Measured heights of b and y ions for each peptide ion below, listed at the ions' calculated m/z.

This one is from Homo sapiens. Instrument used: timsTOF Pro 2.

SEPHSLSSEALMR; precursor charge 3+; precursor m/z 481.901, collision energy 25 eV
306.159 54 y2
310.165 12 y5++
413.190 45 b8++
419.243 46 y3
451.194 27 b4
490.281 100 y4
538.226 28 b5
565.785 36 y10++
569.772 34 b11++
614.311 80 y11++
619.323 29 y5
635.293 19 b12++
651.310 37 b6
706.355 54 y6
738.342 26 b7
793.387 41 y7
825.374 15 b8
906.471 22 y8
954.416 45 b9
993.503 49 y9
1025.453 13 b10

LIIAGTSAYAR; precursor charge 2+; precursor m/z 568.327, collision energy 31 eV
227.175 9 b2
246.156 4 y2
340.259 12 b3
409.219 4 y3
411.297 5 b4
468.318 2 b5
480.257 3 y4
567.289 15 y5
569.366 2 b6
668.336 13 y6
725.358 75 y7
796.395 100 y8
909.479 61 y9
1022.563 1 y10

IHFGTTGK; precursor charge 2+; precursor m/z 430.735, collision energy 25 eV
204.134 13 y2
251.150 42 b2
305.182 19 y3
398.219 20 b3
406.230 16 y4
455.240 5 b4
463.251 39 y5
556.288 21 b5
610.320 100 y6
657.336 11 b6
714.357 4 b7
747.378 23 y7